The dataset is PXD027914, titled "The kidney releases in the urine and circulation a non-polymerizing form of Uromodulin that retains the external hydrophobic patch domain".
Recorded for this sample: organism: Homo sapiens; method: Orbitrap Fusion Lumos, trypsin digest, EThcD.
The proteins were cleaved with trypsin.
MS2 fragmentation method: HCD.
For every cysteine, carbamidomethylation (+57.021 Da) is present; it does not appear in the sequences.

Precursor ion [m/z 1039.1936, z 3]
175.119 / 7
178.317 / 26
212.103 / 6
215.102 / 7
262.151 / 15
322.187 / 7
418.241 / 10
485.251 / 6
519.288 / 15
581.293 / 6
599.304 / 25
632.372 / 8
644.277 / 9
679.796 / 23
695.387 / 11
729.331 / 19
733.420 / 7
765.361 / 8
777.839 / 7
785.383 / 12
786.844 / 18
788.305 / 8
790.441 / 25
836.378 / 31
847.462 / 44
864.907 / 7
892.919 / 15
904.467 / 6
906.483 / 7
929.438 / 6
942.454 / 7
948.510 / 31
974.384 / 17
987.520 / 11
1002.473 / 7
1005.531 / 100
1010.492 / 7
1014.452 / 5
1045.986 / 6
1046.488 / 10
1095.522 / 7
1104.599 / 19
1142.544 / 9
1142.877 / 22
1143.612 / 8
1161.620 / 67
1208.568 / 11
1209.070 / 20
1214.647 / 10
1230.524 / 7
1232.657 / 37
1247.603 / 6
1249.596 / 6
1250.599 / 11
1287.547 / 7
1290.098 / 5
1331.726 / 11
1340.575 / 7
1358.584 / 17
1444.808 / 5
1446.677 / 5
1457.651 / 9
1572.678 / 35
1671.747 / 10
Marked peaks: 175.119 -> y1+ | 215.102 -> VD internal | 262.151 -> y2+ | 418.241 -> y4+ | 519.288 -> y5+ | 581.293 -> b6-H2O+ | 599.304 -> b6+ | 632.372 -> y6+ | 733.420 -> y7+ | 785.383 -> b7+ | 790.441 -> y8+ | 847.462 -> y9+ | 948.510 -> y10+ | 987.520 -> y11-H2O+ | 1005.531 -> y11+ | 1014.452 -> b9+ | 1104.599 -> y12+ | 1143.612 -> y13-H2O+ | 1161.620 -> y13+ | 1214.647 -> y14-H2O+ | 1230.524 -> b11+ | 1232.657 -> y14+ | 1287.547 -> b12+ | 1331.726 -> y15+ | 1340.575 -> b13-H2O+ | 1358.584 -> b13+ | 1444.808 -> y16+ | 1457.651 -> b14+ | 1572.678 -> b15+ | 1671.747 -> b16+
First choice: TTGPEIWNDTDGAVDVLVAGVGTGGTITGVSR
Reliability: 0.50
Other possibilities: TTGPEIWNDTDGAVDVLVAGVGTGGTLTGVSR [0.50]
I/L variants: identical fragment masses.